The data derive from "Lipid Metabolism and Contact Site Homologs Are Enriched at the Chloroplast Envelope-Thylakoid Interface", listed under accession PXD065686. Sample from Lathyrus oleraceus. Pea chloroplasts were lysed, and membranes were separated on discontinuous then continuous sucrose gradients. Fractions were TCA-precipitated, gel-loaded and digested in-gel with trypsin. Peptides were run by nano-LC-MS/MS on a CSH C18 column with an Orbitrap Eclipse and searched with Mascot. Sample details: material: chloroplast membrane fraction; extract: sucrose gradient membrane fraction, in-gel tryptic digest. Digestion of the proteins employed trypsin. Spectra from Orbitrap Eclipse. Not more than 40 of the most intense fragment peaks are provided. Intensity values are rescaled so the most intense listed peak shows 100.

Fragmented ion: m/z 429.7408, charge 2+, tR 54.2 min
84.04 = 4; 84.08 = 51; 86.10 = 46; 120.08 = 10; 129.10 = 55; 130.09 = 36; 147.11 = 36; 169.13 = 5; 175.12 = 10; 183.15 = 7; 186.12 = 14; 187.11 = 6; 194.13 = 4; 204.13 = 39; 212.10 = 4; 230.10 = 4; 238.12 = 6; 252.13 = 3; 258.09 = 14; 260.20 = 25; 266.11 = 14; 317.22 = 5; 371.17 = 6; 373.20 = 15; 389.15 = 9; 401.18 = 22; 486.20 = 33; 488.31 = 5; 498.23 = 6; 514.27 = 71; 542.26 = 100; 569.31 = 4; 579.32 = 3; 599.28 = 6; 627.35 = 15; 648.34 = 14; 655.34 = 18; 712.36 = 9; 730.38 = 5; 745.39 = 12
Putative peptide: LPC[Carbamidomethyl]IDIK
Estimated confidence: 0.50
Other candidates: IPC[Carbamidomethyl]EVLK 0.45
Measured neutral mass: 857.467 Da
Fragment annotation (top candidate): y(1) at 147.11; y(2) at 260.20; y(4) at 488.31; y(5) at 648.34; y(6) at 745.39; y(6)^2 at 373.20; b(3) at 371.17; b(5) at 599.28; b(6) at 712.36; y(1)-H2O at 129.10; y(1)-NH3 at 130.09; a(2) at 183.15; int(C[Carbamidomethyl]ID) at 389.15; int(PC[Carbamidomethyl]ID) at 486.20; Imm-K-NH3 at 84.08; Imm-L/I at 86.10